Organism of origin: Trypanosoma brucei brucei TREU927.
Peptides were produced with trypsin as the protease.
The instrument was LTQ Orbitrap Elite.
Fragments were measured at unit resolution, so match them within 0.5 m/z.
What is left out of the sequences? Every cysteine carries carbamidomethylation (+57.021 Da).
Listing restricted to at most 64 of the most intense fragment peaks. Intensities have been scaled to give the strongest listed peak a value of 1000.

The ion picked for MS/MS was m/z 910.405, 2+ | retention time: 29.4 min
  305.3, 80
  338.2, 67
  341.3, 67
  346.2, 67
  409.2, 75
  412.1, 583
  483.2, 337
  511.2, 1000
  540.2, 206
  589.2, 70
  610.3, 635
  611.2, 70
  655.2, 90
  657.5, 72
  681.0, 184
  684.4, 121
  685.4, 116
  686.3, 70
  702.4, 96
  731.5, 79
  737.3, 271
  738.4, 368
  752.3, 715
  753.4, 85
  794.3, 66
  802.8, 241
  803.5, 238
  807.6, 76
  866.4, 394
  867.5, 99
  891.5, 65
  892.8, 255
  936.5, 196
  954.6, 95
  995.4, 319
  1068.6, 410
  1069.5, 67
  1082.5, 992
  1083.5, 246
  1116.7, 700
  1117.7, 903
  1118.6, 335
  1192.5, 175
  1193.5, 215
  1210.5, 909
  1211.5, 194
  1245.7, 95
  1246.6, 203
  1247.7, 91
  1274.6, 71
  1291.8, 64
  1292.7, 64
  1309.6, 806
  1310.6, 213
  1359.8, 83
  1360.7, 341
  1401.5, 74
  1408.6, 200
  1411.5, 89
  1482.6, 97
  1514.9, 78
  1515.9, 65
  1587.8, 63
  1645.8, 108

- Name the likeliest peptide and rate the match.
  [Gln->pyro-Glu]-QHYVVQSENPDMAYR
How sure: 99%
Other contenders: none

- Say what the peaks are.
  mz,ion
511.2,b4
1082.5,y9
1210.5,y10
1309.6,y11
752.3,y6
610.3,b5
412.1,b3
1068.6,b9
866.4,y7
738.4,b6
483.2,a4
995.4,y8
1083.5,y9 isotope
1193.5,y10-NH3
1310.6,y11 isotope
540.2,y4
1408.6,y12
936.5,b8-H2O
1211.5,y10 isotope
1192.5,y10-H2O
1645.8,b14
867.5,y7 isotope
1482.6,b13
655.2,y5 or y11²⁺
1411.5,b12
753.4,y6 isotope
409.2,y3
611.2,b5 isotope
338.2,y2
1069.5,b9 isotope

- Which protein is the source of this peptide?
  ATP-dependent RNA helicase (Tb04.1H19.1490, D6XFK8), residues 639 to 653.

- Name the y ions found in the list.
  y2, y3, y4, y6, y7, y8, y9, y10, y11 and y12.

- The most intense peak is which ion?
  The peak at m/z 511.2 is assigned to b4, which represents the first 4 residues (QHYV), charge 1+.

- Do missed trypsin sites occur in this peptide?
  No, none.